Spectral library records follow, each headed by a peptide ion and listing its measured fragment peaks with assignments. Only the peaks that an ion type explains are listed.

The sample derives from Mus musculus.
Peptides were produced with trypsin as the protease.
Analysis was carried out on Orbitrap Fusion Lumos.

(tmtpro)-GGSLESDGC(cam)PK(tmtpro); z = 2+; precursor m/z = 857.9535
305.217, 28 "intact tag"
362.237, 16 "b(1)"
451.319, 16 "y(1)"
478.295, 9 "a(3)"
506.292, 28 "b(3)"
548.375, 100 "y(2)"
619.374, 11 "b(4)"
748.411, 15 "b(5)"
765.424, 26 "y(4)"
950.477, 21 "b(7)"
How sure: confident